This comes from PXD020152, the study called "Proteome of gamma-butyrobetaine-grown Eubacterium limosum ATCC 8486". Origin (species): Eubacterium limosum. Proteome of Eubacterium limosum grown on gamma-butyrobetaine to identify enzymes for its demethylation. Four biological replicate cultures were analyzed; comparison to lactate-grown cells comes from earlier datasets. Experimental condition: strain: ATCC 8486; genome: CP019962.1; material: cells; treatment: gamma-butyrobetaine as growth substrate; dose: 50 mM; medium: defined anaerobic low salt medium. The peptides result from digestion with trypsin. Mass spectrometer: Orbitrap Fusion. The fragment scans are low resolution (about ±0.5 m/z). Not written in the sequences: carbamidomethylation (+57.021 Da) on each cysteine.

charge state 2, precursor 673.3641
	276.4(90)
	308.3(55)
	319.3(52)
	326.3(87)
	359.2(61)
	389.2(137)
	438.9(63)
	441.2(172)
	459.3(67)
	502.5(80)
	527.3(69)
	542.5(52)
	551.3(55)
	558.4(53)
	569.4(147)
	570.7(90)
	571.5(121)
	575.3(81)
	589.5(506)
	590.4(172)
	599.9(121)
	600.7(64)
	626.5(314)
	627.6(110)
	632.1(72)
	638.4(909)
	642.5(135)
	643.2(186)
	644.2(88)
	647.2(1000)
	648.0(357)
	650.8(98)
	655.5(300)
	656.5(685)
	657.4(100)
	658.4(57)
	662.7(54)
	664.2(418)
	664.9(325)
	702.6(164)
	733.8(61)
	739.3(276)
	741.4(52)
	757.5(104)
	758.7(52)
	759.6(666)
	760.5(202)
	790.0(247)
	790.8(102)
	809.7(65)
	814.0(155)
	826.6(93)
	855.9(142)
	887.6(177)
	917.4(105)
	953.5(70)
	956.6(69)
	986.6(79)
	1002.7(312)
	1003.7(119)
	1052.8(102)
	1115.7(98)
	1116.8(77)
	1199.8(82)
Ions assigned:
- 276.4: y2 +EK
- 389.2: y3 +L
- 502.5: y4 +L
- 589.5: y5 +S
- 702.6: y6 +L
- 759.6: y7 +G
- 887.6: y8 +Q
- 1002.7: y9 +D
- 1115.7: y10 +I
- 558.4: y10++
- 459.3: b4
- 757.5: b7 +QGL
- 1199.8: b11
- 571.5: y5-H2O
- 326.3: b3-H2O
- 569.4: b5-H2O
- 626.5: b6-H2O
- 826.6: b8-H2O
- 1052.8: b10-H2O
- 664.2: parent-H2O++
- 590.4: y5 13C
- 627.6: b6-H2O 13C
- 760.5: y7 13C
- 1003.7: y9 13C
- 1116.8: y10 13C
Best match: ETIDQGLSLLEK
Assignment confidence: very high, 99%
PTMs: none | Theoretical neutral mass: 1344.7137 Da | Mass error: -0.0 ppm | Backbone bonds with an ion: 10 of 11 | Measured neutral mass: 1344.714 Da | Order not shown by the fragments: E1-T2